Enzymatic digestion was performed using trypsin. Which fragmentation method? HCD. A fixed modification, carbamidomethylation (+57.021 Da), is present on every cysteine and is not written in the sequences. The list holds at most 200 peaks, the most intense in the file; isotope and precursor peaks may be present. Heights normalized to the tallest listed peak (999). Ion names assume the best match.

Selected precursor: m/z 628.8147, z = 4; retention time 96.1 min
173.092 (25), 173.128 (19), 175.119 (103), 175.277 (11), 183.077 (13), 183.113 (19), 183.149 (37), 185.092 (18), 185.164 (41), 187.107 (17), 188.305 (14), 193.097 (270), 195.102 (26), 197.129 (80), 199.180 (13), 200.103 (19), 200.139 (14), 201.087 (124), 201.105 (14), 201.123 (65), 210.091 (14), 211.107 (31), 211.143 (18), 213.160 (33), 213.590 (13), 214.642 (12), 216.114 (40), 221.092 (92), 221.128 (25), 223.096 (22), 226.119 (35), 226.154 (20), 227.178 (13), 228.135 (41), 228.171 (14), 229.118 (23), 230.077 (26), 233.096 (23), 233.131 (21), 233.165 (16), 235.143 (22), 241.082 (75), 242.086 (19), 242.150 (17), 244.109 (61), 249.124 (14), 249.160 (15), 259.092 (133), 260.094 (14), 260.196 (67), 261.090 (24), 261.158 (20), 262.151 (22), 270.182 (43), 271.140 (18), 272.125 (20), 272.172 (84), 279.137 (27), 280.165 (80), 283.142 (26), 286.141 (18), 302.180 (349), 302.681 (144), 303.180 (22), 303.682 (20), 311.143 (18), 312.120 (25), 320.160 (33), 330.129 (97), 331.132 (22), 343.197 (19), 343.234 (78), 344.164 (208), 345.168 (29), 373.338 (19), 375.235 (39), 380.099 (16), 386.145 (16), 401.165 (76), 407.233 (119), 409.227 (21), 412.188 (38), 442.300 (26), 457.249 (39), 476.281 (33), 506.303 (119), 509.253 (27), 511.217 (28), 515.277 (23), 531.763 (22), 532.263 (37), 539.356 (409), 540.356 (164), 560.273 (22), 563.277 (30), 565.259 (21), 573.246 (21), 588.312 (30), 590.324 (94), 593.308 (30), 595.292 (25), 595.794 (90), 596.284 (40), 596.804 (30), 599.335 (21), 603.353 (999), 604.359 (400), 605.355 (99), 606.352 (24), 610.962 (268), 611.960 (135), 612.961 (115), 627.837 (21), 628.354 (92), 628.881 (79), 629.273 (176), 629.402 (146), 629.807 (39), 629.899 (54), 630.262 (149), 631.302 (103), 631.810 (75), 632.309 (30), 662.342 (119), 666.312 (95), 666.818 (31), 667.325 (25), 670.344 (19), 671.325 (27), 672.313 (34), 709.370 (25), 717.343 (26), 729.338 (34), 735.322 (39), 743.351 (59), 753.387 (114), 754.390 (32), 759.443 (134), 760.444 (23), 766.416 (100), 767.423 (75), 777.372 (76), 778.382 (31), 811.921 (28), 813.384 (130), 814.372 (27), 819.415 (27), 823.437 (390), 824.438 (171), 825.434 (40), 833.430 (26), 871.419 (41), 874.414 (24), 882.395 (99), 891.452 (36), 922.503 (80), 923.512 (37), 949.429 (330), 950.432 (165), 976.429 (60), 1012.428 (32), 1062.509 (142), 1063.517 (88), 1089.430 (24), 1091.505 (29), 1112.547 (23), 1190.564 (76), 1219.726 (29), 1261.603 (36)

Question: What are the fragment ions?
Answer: {"260.196": "y2", "407.233": "y3", "506.303": "y4", "603.353": "y5", "302.180": "y5^2+", "766.416": "y6", "823.437": "y7", "922.503": "y8", "221.092": "b2", "320.160": "b3", "563.277": "b5", "662.342": "b6", "777.372": "b7", "949.429": "b9", "1062.509": "b10", "531.763": "b10^2+", "1190.564": "b11", "595.794": "b11^2+", "1261.603": "b12", "631.302": "b12^2+", "343.234": "y3-CH4SO", "442.300": "y4-CH4SO", "539.356": "y5-CH4SO", "270.182": "y5-CH4SO^2+", "759.443": "y7-CH4SO", "717.343": "y13-NH3^2+", "216.114": "b4-NH3^2+", "193.097": "a2", "173.092": "internal AE-CO", "183.077": "internal AE-H2O", "197.129": "internal PV", "200.103": "internal QA", "201.087": "internal AE", "201.123": "internal EV-CO", "211.107": "internal EV-H2O", "228.171": "internal VK", "229.118": "internal EV", "241.082": "internal EE-H2O", "242.150": "internal LQ", "259.092": "internal EE", "271.140": "internal QAA", "272.125": "internal AAE", "286.141": "internal DGL", "330.129": "internal DVD", "343.197": "internal VKD", "344.164": "internal PVM(+15.99)", "401.165": "internal DDGL", "457.249": "internal PVM(+15.99)I", "242.086": "internal EE-H2O isotope", "260.094": "internal EE isotope", "302.681": "y5^2+ isotope", "303.180": "y5^2+ 2nd isotope", "331.132": "internal DVD isotope", "345.168": "internal PVM(+15.99) isotope", "540.356": "y5-CH4SO isotope", "604.359": "y5 isotope", "760.444": "y7-CH4SO isotope", "767.423": "y6 isotope", "824.438": "y7 isotope", "923.512": "y8 isotope", "950.432": "b9 isotope", "1063.517": "b10 isotope"}

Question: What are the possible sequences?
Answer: GYVKDVDDGLQAAEEVGYPVM(+15.99)IK
Chance of being right: 0.99

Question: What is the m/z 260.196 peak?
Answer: The ion y2 gives the peak at m/z 260.196; it corresponds to the last 2 residues (IK), charge 1+.

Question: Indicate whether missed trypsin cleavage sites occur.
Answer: The chain stayed uncut after K4, which makes 1.